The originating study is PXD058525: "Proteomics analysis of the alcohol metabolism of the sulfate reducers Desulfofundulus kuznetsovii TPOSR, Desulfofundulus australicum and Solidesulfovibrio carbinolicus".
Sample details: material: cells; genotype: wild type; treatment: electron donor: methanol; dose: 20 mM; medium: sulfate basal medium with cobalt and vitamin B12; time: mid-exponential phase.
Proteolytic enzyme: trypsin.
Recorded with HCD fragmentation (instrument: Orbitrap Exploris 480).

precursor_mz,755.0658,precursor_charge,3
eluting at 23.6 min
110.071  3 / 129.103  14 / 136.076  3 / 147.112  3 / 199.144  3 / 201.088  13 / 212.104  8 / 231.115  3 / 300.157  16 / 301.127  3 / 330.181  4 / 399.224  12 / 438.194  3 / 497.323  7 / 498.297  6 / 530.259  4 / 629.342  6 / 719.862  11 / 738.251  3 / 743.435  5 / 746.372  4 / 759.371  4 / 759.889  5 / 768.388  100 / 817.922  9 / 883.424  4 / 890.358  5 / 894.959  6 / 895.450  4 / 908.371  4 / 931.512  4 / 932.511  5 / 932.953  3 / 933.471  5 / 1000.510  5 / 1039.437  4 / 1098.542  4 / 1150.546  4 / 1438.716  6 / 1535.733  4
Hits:
* AEVVVMVPPGADAHTYEPKPR: 90%
PTMs: none
Monoisotopic mass: 2262.1467 Da
Bonds covered: 8 of 20
From protein: ABC transporter substrate-binding protein (C3Y92_12430, A0A4P6HMP0)
Protein positions: 45-65
Neutral mass: 2262.176 Da
Order not shown by the fragments: A1-E2, P9-E17, P18-R21
Fragment assignments: [(110.071, "H immonium"), (136.076, "Y immonium"), (199.144, "internal VV"), (201.088, "b(2)"), (231.115, "internal VM"), (300.157, "b(3)"), (399.224, "b(4)"), (497.323, "y(4)"), (498.297, "b(5)"), (629.342, "b(6)"), (719.862, "y(13)(2+)"), (768.388, "y(14)(2+)"), (817.922, "y(15)(2+)"), (1438.716, "y(13)")]